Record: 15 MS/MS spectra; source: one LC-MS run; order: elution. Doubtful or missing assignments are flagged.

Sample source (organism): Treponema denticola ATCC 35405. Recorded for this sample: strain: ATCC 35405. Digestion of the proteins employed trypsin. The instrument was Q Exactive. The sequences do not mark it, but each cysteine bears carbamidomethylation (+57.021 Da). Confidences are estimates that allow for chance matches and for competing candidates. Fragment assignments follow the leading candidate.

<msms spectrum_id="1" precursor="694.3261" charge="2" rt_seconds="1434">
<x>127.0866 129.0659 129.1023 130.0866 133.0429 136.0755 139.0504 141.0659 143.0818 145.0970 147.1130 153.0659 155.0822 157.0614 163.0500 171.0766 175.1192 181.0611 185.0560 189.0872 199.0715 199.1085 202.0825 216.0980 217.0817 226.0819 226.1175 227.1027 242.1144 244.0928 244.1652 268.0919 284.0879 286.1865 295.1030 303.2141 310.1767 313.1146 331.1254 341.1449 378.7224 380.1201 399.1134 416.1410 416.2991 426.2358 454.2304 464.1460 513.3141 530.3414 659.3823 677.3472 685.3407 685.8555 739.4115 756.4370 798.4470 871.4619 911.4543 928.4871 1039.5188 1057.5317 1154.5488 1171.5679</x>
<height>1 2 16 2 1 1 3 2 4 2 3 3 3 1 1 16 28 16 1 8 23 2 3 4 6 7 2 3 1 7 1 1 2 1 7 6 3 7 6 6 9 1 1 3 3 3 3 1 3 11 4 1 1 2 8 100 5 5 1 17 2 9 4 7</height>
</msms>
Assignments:
- 756.44: y6
- 175.12: y1
- 199.07: b2-H2O
- 928.49: y8
- 530.34: y4
- 378.72: y6²⁺
- 1057.53: y9
- 189.09: a2
- 739.41: y6-NH3
- 313.11: b3-H2O
- 1171.57: y10
- 244.09: int NE
- 226.08: int NE-H2O
- 303.21: y2
- 331.13: b3
- 217.08: b2
- 341.14: int PEN
- 871.46: y7
- 216.10: int NE-CO
- 659.38: y5
- 1154.55: y10-NH3
- 454.23: int PENI
- 416.30: y3
- 202.08: int SN
- 227.10: int PE
- 416.14: int NEGD
- 513.31: y4-NH3
- 1039.52: y9-H2O
- 199.11: int PE-CO
- 911.45: y8-NH3
- 286.19: y2-NH3
Shortlist: {"[Acetyl]-SSNEGDPENIKR": "highly likely"}
Mods: acetylation on the N-terminus
Elemental formula: C55H90N18O24
Error: +0.1 ppm
Backbone bonds with an ion: 10 of 11
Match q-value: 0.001
Protein: Oligopeptidase F (pepF, Q73JD6)
Protein positions: 105-116
Protein's organism: Treponema denticola

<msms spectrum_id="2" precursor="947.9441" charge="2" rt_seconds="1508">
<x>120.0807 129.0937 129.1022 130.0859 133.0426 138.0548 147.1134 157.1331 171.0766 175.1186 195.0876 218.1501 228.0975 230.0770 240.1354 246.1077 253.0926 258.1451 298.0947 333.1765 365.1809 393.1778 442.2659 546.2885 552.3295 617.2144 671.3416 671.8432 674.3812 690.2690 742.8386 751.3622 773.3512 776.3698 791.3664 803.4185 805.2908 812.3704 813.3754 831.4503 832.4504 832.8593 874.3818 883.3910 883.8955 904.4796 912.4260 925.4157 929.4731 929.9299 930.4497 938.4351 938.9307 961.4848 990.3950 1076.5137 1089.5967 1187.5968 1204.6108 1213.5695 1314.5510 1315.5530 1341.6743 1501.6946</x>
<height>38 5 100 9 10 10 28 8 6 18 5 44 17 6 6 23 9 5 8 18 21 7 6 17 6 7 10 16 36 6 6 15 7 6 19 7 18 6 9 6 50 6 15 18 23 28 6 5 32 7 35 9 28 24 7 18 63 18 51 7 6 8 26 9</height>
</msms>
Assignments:
- 129.10: y1-H2O
- 1089.60: y9
- 1204.61: y10
- 120.08: imm(F)
- 674.38: y5
- 147.11: y1
- 904.48: y7
- 938.93: p-NH3²⁺
- 1341.67: y11
- 246.11: b3
- 365.18: a4
- 805.29: b7
- 1187.60: y10-NH3
- 228.10: b3-H2O
- 671.84: y11²⁺ isotope
- 751.36: y12²⁺
- 874.38: b15²⁺
- 133.04: imm(C(cam))
- 671.34: y11²⁺
- 130.09: y1-NH3
- 253.09: int HD
- 938.44: p-H2O²⁺
- 1501.69: y12
- 298.09: int CH
- 1315.55: b12-H2O
- 990.40: b9
- 803.42: y6
- 393.18: b4
- 171.08: b2-H2O
- 742.84: y12-NH3²⁺
- 690.27: b6
- 258.15: y2-H2O
Shortlist: {"TSGFCHDGKTEIREEK isolated at M+1": "almost certain"}
Mods: only the fixed ones
Elemental formula: C78H124N24O29S
Backbone bonds with an ion: 9 of 15
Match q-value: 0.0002
Protein: Uncharacterized protein (TDE_1255, Q73NA0)
Protein positions: 44-59
Protein's organism: Treponema denticola

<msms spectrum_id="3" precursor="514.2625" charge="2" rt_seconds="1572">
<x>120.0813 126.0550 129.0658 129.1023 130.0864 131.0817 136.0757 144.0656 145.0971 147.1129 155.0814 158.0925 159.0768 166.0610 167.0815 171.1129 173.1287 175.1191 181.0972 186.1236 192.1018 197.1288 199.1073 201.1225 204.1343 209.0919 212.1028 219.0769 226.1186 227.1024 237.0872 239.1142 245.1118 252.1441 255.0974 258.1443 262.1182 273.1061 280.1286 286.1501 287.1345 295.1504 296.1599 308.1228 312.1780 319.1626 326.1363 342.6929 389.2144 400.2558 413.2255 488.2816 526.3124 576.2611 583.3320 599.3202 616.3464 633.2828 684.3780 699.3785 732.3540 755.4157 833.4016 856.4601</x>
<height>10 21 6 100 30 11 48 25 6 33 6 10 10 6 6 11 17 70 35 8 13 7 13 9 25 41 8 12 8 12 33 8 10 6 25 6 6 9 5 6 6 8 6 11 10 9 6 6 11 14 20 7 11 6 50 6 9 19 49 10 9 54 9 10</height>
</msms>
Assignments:
- 129.10: y1-H2O
- 147.11: y1
- 130.09: y1-NH3
- 204.13: y2
- 633.28: y7
- 319.16: y3
- 732.35: y8
- 833.40: y9
- 186.12: y2-H2O
- 296.16: b3
- 576.26: y6
Shortlist: {"PPTVGAGEDGK": "highly likely"}
Mods: none
Elemental formula: C43H70N12O17
Error: +11.9 ppm
Backbone bonds with an ion: 7 of 10
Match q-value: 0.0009
Protein: Major outer sheath protein (TDE_0405, F7IWF6)
Protein positions: 249-259
Protein's organism: Treponema denticola

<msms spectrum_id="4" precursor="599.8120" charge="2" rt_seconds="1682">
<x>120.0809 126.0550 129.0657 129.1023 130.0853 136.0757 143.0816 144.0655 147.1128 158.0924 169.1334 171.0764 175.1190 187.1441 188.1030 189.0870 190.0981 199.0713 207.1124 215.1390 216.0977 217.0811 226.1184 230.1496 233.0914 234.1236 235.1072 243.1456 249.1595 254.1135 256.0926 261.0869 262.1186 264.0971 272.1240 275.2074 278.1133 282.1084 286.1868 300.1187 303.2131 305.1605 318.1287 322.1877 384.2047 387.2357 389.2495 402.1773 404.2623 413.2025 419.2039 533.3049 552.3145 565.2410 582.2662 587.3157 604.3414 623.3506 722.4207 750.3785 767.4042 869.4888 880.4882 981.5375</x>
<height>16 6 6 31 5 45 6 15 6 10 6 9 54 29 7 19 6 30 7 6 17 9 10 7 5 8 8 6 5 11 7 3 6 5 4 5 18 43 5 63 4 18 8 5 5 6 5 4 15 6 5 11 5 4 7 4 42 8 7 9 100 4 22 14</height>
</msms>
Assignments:
- 767.40: y6
- 300.12: b3-H2O
- 175.12: y1
- 136.08: imm(Y)
- 604.34: y5
- 199.07: b2-H2O
- 187.14: int TI-CO
- 880.49: y7
- 189.09: a2
- 404.26: y3
- 981.54: y8
- 533.30: y4
- 158.09: y1-NH3
- 217.08: b2
- 750.38: y6-NH3
- 318.13: b3
- 235.11: int YA
- 230.15: int TK
- 207.11: int YA-CO
- 387.24: y3-NH3
- 413.20: b4-H2O
- 215.14: int TI
- 286.19: y2-NH3
- 384.20: y6²⁺
- 587.32: y5-NH3
- 303.21: y2
Shortlist: {"DTTIYAETKR isolated at M+1": "almost certain"}
Mods: none
Elemental formula: C51H84N14O19
Backbone bonds with an ion: 8 of 9
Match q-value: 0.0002
Protein: Conserved domain protein (TDE_1232, Q73NC3)
Protein positions: 142-151
Protein's organism: Treponema denticola

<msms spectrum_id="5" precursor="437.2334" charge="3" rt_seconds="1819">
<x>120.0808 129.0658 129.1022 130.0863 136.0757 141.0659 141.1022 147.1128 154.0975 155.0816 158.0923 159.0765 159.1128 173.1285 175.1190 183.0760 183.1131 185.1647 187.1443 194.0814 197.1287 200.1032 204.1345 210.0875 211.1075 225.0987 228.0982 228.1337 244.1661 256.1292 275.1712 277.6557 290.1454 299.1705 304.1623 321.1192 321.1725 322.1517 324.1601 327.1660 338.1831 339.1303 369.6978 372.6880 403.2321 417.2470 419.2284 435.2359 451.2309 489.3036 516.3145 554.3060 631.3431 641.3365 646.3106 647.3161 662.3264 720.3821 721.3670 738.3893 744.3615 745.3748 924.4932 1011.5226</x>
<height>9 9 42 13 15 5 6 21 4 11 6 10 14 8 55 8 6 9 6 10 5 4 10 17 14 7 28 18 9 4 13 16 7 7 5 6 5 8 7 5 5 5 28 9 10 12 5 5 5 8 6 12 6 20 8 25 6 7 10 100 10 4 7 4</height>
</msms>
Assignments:
- 738.39: y6
- 175.12: y1
- 369.70: y6²⁺
- 641.34: y5
- 228.13: b2
- 277.66: y4²⁺
- 211.11: b2-NH3
- 417.25: y3
- 554.31: y4
- 159.08: int AS
- 721.37: y6-NH3
- 322.15: int PSH
- 225.10: int SH
- 299.17: b3
- 924.49: y8
- 720.38: y6-H2O
- 158.09: y1-NH3
- 338.18: int SHL
- 419.23: y7²⁺
- 321.17: y5²⁺
- 141.07: int AS-H2O
- 304.16: y2
- 197.13: int VP
- 435.24: int PSHL
- 1011.52: y9
- 200.10: int QA
Shortlist: {"VQASSVPSHLER": "almost certain"}
Mods: none
Elemental formula: C55H92N18O19
Error: -0.2 ppm
Backbone bonds with an ion: 10 of 11
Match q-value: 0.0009
Protein: Uncharacterized protein (TDE_0843, Q73PF6)
Protein positions: 213-224
Protein's organism: Treponema denticola

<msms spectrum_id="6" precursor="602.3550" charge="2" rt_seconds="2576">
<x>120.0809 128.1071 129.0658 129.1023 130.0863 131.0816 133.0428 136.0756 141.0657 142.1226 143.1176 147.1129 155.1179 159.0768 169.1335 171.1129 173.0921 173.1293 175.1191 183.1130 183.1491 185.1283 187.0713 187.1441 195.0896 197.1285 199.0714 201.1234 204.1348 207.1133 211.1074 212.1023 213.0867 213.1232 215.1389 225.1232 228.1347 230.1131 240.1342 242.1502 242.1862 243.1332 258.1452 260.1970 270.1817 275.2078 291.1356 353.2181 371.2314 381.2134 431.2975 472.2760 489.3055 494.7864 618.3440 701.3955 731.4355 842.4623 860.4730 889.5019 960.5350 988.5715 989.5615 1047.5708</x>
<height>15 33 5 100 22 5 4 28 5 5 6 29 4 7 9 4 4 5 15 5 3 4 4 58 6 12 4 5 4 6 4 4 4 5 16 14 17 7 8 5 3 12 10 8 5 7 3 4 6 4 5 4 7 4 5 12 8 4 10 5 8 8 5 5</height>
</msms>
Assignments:
- 129.10: y1-H2O
- 187.14: a2
- 147.11: y1
- 130.09: y1-NH3
- 215.14: b2
- 197.13: b2-H2O
- 860.47: y7
- 731.44: y6
- 988.57: y8
- 260.20: y2
- 489.31: y4
- 371.23: y3-NH3
- 618.34: y5
- 494.79: y8²⁺
- 472.28: b4
- 842.46: y7-H2O
- 242.19: y2-H2O
Shortlist: {"TIKELETQLK isolated at M+1": "almost certain"}
Mods: none
Elemental formula: C53H95N13O18
Backbone bonds with an ion: 7 of 9
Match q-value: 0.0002
Protein: Phosphonopyruvate decarboxylase, putative (TDE_1414, Q73MU3)
Protein positions: 323-332
Protein's organism: Treponema denticola

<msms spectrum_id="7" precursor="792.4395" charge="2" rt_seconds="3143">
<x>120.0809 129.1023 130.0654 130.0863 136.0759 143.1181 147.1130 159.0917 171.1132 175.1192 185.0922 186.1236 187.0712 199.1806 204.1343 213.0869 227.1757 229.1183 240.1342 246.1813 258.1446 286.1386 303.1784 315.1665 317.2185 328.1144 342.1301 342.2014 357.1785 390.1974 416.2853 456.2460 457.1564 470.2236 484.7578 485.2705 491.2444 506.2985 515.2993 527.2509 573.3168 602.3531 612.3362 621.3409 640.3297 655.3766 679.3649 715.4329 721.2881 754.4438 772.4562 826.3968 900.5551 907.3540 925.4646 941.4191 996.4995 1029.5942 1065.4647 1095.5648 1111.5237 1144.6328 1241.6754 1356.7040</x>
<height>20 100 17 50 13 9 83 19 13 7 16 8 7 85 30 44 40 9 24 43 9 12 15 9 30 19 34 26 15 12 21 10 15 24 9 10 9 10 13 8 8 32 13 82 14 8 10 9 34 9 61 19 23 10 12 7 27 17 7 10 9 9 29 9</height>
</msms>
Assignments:
- 129.10: y1-H2O
- 199.18: a2
- 147.11: y1
- 621.34: y12²⁺
- 772.46: y8
- 130.09: y1-NH3
- 213.09: int DP
- 246.18: y2
- 227.18: b2
- 342.13: int PDE
- 602.35: y6
- 317.22: y3
- 1241.68: y12
- 342.20: b3
- 240.13: int EK-H2O
- 470.22: int PDEK
- 900.56: y9
- 416.29: y4
- 328.11: int DPD
- 1029.59: y10
- 185.09: int DP-CO
- 357.18: int GIGE
- 457.16: int DPDE
- 640.33: int PDEKGI
- 171.11: int GI
- 515.30: y10²⁺
- 612.34: y12-H2O²⁺
- 286.14: int GEV
- 506.30: y10-H2O²⁺
- 143.12: int GI-CO
- 715.43: y7
- 754.44: y8-H2O
- 229.12: int LD
- 1356.70: y13
- 315.17: int EKG
- 258.14: int EK
- 186.12: int KG
- 187.07: int GE
Shortlist: {"ILDPDEKGIGEVAVK isolated at M+1": "almost certain"}
Mods: none
Elemental formula: C70H119N17O24
Backbone bonds with an ion: 11 of 14
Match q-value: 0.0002
Protein: Long-chain-fatty-acid--CoA ligase, putative (TDE_0942, Q73P57)
Protein positions: 401-415
Protein's organism: Treponema denticola

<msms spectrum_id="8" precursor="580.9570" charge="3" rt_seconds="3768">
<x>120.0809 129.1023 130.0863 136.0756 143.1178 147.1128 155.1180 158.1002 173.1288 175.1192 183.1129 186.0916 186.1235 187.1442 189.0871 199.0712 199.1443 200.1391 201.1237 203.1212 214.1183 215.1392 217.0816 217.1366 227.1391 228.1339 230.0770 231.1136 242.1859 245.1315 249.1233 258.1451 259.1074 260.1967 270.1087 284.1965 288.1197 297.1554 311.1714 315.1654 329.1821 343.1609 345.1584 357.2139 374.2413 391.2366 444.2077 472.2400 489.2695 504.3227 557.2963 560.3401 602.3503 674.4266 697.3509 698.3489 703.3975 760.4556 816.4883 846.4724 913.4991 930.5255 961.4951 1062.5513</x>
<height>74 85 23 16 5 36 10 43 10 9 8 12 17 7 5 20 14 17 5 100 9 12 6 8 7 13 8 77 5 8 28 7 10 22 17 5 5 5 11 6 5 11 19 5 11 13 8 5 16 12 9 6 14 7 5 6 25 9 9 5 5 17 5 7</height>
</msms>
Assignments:
- 129.10: y1-H2O
- 120.08: imm(F)
- 147.11: y1
- 249.12: a2
- 130.09: y1-NH3
- 260.20: y2
- 391.24: y3
- 504.32: y4
- 343.16: int GDGL
- 259.11: b2-H2O
- 230.08: int GDG
- 674.43: y6
- 1062.55: y10
- 242.19: y2-H2O
- 961.50: y9
- 846.47: y8
- 284.20: int GLL
Shortlist: {"EFESGKTDGDGLLMLK isolated at M+1": "almost certain"}
Mods: none
Elemental formula: C75H122N18O27S
Backbone bonds with an ion: 8 of 15
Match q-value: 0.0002
Protein: Alpha-2-macroglobulin family protein (TDE_2137, Q73KT0)
Protein positions: 546-561
Protein's organism: Treponema denticola

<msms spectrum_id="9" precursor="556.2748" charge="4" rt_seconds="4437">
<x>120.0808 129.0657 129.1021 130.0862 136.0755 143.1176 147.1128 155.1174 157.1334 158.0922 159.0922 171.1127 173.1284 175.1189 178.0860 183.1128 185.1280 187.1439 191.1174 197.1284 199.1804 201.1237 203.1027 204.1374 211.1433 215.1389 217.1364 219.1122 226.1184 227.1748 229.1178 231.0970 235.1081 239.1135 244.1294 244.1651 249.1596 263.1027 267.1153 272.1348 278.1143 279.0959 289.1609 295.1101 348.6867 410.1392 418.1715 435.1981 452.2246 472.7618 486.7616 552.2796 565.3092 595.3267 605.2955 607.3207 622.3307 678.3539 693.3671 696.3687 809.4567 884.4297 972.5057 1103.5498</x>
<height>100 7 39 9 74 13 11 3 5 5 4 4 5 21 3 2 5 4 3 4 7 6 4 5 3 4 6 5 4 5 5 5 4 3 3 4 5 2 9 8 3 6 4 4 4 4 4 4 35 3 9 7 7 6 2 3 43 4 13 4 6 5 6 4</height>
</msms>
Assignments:
- 120.08: imm(F)
- 136.08: imm(Y)
- 622.33: y5
- 452.22: y3
- 175.12: y1
- 693.37: y6
- 143.12: int GI-CO
- 486.76: b8²⁺
- 267.12: int YM-CO
- 272.13: y2-NH3
- 552.28: b9²⁺
- 129.07: int AG
- 565.31: y4
- 972.51: b8
- 809.46: b7
- 201.12: int DL-CO
- 279.10: int YD
- 219.11: int FA
- 229.12: int DL
- 158.09: y1-NH3
- 435.20: y3-NH3
- 215.14: int LT
- 295.11: int YM
- 289.16: y2
- 1103.55: b9
- 348.69: b6²⁺
- 678.35: b6-H2O
- 410.14: int MYD
- 696.37: b6
- 235.11: int DF-CO
- 197.13: int LT-H2O
- 187.14: int LT-CO
- 171.11: int GI
- 226.12: b2-H2O
- 239.11: int TH
- 244.13: b2
- 278.11: int YN
- 191.12: int FA-CO
- 263.10: int DF
Shortlist: {"KDLTHTIYMYDFAGIYNR isolated at M+1": "almost certain"}
Mods: none
Elemental formula: C102H149N25O29S
Backbone bonds with an ion: 11 of 17
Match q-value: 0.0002
Protein: Glycosyl transferase, group 2 family protein (TDE_1918, Q73LE7)
Protein positions: 170-187
Protein's organism: Treponema denticola

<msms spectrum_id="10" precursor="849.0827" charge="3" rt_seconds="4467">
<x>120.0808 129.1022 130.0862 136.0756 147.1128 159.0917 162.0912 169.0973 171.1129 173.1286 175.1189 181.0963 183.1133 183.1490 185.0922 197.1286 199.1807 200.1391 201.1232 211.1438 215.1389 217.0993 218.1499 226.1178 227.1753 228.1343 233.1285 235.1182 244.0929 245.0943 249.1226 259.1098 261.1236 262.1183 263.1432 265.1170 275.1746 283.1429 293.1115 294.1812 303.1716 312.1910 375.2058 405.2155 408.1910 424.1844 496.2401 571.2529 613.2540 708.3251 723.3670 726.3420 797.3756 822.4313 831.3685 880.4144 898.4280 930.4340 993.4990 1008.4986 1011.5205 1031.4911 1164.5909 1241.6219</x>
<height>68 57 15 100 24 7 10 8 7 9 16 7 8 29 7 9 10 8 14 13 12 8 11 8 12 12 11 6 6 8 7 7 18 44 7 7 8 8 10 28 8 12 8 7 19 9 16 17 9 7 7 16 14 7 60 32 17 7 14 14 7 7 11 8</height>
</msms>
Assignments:
- 136.08: imm(Y)
- 831.37: y6
- 129.10: y1-H2O
- 880.41: b9-H2O
- 294.18: int PIT-H2O
- 147.11: y1
- 408.19: y3
- 571.25: y4
- 898.43: b9
- 726.34: b7
- 130.09: y1-NH3
- 797.38: b8
- 993.50: b10-H2O
- 312.19: int PIT
- 424.18: int PYY
- 613.25: b6
- 1241.62: y10
- 930.43: y7
- 1011.52: b10
- 708.33: b7-H2O
- 1031.49: y8
Shortlist: {"ATTHSDLATIYEPITVPYYCTK isolated at M+1": "almost certain"}
Mods: only the fixed ones
Elemental formula: C115H174N26O37S
Backbone bonds with an ion: 12 of 21
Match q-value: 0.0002
Protein: Type II DNA modification methyltransferase M.TdeIII (tdeIIIM, Q73P90)
Protein positions: 321-342
Protein's organism: Treponema denticola

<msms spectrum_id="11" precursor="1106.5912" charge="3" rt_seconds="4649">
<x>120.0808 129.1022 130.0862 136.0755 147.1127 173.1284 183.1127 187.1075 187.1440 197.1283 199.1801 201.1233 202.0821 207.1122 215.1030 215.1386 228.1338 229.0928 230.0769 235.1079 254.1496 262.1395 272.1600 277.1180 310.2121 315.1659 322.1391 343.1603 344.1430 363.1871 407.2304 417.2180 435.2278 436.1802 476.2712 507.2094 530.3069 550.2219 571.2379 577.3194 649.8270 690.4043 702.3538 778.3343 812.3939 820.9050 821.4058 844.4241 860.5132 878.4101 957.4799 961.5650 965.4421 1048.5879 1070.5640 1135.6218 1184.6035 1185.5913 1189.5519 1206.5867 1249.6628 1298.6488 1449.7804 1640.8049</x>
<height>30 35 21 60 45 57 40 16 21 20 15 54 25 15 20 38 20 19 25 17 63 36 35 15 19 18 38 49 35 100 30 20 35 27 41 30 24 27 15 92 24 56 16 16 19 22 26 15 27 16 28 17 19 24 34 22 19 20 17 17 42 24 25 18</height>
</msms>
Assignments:
- 363.19: y3
- 577.32: y5
- 254.15: b3-H2O
- 136.08: imm(Y)
- 173.13: a2
- 690.40: y6
- 201.12: b2
- 343.16: int LND
- 147.11: y1
- 1249.66: y12
- 476.27: y4
- 183.11: b2-H2O
- 215.14: int IT
- 322.14: int SAY
- 262.14: y2
- 129.10: y1-H2O
- 435.23: b4
- 272.16: b3
- 1070.56: b10
- 407.23: a4
- 957.48: b9
- 860.51: y8
- 821.41: b15²⁺ isotope
- 202.08: int NS
- 230.08: int ND
- 1449.78: y14
- 1048.59: y10
- 1298.65: b12
- 649.83: b12²⁺
- 820.91: b15²⁺
- 1135.62: y11
- 130.09: y1-NH3
- 187.14: int IT-CO
- 228.13: int IN
- 417.22: b4-H2O
- 197.13: int IT-H2O
- 812.39: b15-NH3²⁺
- 1184.60: b11
- 229.09: int NN
- 1640.80: b15
- 315.17: int TVN
- 961.57: y9
- 235.11: int AY
- 207.11: int AY-CO
Shortlist: {"ISAYLQSHGINNLNDLITVNSSTGIITITDK isolated at M+2": "almost certain"}
Mods: none
Elemental formula: C144H239N39O50
Backbone bonds with an ion: 20 of 30
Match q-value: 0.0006
Protein: Protease complex-associated polypeptide (prcA, F7ITJ4)
Protein positions: 532-562
Protein's organism: Treponema denticola

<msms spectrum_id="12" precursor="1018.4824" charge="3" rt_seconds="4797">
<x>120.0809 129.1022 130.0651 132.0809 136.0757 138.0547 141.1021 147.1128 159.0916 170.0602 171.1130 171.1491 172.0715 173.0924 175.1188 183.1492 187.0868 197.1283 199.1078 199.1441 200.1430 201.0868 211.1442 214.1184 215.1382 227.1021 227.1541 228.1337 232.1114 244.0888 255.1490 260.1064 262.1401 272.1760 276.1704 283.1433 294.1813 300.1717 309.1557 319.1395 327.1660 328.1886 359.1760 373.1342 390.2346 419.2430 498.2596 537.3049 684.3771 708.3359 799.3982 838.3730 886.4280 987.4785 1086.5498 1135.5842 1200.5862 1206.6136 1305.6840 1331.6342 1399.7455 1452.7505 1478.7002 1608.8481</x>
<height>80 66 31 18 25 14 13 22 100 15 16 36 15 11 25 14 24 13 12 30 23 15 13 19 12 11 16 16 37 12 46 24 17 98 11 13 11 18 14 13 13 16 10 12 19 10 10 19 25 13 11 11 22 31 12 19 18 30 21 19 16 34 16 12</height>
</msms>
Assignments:
- 159.09: imm(W)
- 272.18: a2
- 120.08: imm(F)
- 129.10: y1-H2O
- 987.48: y8
- 684.38: y5
- 147.11: y1
- 886.43: y7
- 390.23: y3
- 1331.63: b12
- 537.30: y4
- 1200.59: y10
- 300.17: b2
- 262.14: y2
- 1478.70: y12
- 309.16: int PTQ-H2O
- 327.17: int PTQ
- 319.14: int GNF
- 1086.55: y9
- 799.40: y6
Shortlist: {"WIGNFTPTQGTQGWFMNVTSDFFKDK isolated at M+1": "highly likely"}
Mods: none
Elemental formula: C142H198N34O40S
Backbone bonds with an ion: 13 of 25
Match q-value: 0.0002
Protein: Oligopeptide/dipeptide ABC transporter, periplasmic peptide-binding protein, putative (TDE_0985, Q73P15)
Protein positions: 344-369
Protein's organism: Treponema denticola

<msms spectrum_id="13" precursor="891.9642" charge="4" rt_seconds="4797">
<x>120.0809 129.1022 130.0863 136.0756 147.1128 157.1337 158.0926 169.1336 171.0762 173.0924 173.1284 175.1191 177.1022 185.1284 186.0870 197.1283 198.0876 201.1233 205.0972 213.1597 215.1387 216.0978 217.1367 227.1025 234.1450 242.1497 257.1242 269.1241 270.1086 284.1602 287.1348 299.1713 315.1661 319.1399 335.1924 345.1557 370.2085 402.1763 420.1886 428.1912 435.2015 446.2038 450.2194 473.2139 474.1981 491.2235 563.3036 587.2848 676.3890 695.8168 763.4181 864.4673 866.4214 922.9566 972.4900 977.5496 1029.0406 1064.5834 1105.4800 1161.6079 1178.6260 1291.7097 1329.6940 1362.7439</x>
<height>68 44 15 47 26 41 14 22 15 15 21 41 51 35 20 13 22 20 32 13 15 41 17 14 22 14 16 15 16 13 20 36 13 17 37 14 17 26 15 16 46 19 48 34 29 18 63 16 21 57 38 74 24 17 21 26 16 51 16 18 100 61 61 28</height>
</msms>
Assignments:
- 1329.69: y22²⁺
- 695.82: y11²⁺
- 136.08: imm(Y)
- 435.20: y3
- 157.13: a2
- 175.12: y1
- 299.17: b3
- 185.13: b2
- 866.42: y14²⁺
- 972.49: y16²⁺
- 287.13: y2-NH3
- 370.21: b4
- 922.96: y15²⁺
- 257.12: int ANA
- 1105.48: y9
- 1029.04: y17²⁺
- 158.09: y1-NH3
Shortlist: {"IANAITANHPEVYLIVLLIDERPEEVTDMER isolated at M+1": "more likely than not", "IANAITAN[Deamidated]HPEVYLIVLLIDERPEEVTDMER": "less likely"}
Protein: Transcription termination factor Rho (rho, Q73MK5)
Protein positions: 315-345
Protein's organism: Treponema denticola

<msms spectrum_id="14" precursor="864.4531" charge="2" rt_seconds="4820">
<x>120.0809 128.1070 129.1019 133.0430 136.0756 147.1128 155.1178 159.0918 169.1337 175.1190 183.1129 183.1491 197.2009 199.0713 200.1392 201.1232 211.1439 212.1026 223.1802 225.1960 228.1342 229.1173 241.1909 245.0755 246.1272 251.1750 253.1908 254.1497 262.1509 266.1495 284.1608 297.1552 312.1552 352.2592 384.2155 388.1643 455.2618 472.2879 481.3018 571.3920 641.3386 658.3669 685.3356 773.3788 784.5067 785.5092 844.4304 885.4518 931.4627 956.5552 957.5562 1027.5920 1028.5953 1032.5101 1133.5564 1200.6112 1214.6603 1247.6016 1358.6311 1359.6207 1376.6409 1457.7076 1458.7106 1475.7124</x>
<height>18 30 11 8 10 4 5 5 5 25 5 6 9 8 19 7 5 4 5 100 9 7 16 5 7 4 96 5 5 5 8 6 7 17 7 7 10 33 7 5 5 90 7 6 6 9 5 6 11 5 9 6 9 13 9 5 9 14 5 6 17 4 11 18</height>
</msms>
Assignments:
- 225.20: a2
- 253.19: b2
- 658.37: y5
- 472.29: y4
- 175.12: y1
- 1475.71: y13
- 352.26: b3
- 1376.64: y12
- 1247.60: y11
- 1032.51: y9
- 931.46: y8
- 455.26: y4-NH3
- 1133.56: y10
- 481.30: b4
- 229.12: int VE
- 201.12: int LS
- 183.15: int PL-CO
- 1359.62: y12-NH3
- 262.15: y2
- 844.43: y7
- 183.11: int LS-H2O
- 641.34: y5-NH3
- 1358.63: y12-H2O
- 211.14: int PL
- 159.09: imm(W)
- 1457.71: y13-H2O
Shortlist: {"[Delta:H(2)C(2)]-ILVENTTSADWPLSR": "highly likely"}
Mods: an acetaldehyde adduct on the N-terminus
Error: +1.5 ppm
Backbone bonds with an ion: 11 of 14
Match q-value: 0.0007
Protein: ornithine decarboxylase (TDE_1109, Q73NP3)
Protein positions: 141-155
Protein's organism: Treponema denticola

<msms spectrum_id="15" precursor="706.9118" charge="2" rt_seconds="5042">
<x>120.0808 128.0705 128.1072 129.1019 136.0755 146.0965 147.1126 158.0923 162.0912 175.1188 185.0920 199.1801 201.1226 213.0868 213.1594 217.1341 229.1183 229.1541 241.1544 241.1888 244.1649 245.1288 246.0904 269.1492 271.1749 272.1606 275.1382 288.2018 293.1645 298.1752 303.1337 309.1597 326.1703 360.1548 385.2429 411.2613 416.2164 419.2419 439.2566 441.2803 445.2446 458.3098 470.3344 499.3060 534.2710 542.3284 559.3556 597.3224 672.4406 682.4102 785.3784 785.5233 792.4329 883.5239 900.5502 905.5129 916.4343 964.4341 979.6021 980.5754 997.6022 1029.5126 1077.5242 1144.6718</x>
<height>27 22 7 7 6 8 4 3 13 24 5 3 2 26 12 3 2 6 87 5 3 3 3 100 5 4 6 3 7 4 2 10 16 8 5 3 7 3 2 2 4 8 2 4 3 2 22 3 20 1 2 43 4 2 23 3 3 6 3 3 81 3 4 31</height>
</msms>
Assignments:
- 269.15: b2
- 241.15: a2
- 997.60: y9
- 785.52: y7
- 1144.67: y10
- 120.08: imm(F)
- 213.09: int PD
- 175.12: y1
- 900.55: y8
- 559.36: y5
- 672.44: y6
- 326.17: int PDI
- 360.15: int FPD
- 458.31: y4
- 416.22: b3
- 185.09: int PD-CO
- 271.17: y2-NH3
- 385.24: int ILTG
- 499.31: y9²⁺
- 272.16: int LTG
- 288.20: y2
- 217.13: int FP-CO
- 597.32: int PDILTG
- 158.09: y1-NH3
- 245.13: int FP
- 980.58: y9-NH3
- 201.12: int DI-CO
- 542.33: y5-NH3
- 441.28: y4-NH3
- 883.52: y8-NH3
- 229.12: int DI
- 439.26: int PDIL
Shortlist: {"[Delta:H(2)C(2)]-IEFPDILTGLLR": "highly likely"}
Mods: an acetaldehyde adduct on the N-terminus
Error: +1.1 ppm
Backbone bonds with an ion: 9 of 11
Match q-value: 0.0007
Protein: Uncharacterized protein (TDE_1941, Q73LC4)
Protein positions: 451-462
Protein's organism: Treponema denticola